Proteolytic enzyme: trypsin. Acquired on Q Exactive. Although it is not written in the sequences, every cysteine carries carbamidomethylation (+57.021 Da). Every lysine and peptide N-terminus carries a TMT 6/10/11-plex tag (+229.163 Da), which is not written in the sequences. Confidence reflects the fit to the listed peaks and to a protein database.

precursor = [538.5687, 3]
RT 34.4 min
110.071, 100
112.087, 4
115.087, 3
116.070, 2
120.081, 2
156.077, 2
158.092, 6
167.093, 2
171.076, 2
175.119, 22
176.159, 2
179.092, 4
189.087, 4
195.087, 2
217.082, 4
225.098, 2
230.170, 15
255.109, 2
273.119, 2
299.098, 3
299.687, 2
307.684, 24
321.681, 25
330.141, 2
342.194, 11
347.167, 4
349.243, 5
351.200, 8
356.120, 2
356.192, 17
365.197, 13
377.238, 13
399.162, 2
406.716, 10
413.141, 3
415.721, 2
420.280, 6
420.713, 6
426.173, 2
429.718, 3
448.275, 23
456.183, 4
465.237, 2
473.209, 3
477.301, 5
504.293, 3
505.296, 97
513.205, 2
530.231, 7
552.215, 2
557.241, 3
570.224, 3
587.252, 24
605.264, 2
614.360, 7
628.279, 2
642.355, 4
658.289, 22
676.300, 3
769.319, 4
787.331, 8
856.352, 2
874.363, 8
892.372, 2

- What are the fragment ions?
  175.119: y1, 347.167: y3, 377.238: b1, 448.275: b2, 505.296: b3, 642.355: b4, 321.681: b4++, 365.197: b5++, 429.718: b6++, 465.237: b7++, 158.092: y1-NH3, 273.119: y2-NH3, 330.141: y3-NH3, 473.209: y5-H3PO4, 530.231: y6-H3PO4, 587.252: y7-H3PO4, 658.289: y8-H3PO4, 787.331: y9-H3PO4, 874.363: y10-H3PO4, 356.192: b5-H2O++, 420.713: b6-H2O++, 349.243: a1, 420.280: a2, 477.301: a3, 614.360: a4, 167.093: GH-CO internal, 189.087: SE-CO internal, 195.087: GH internal, 217.082: SE internal, 225.098: HS internal, 110.071: imm H, 112.087: imm R-NH3, 120.081: imm F, 230.170: cleaved tag

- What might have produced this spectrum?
  FAGHSEAGGGS(+79.97)GDR
Est. probability: 99%
Runners-up: none in contention

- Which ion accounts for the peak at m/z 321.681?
  The ion b4++ gives the peak at m/z 321.681; it corresponds to the first 4 residues (FAGH), charge 2+.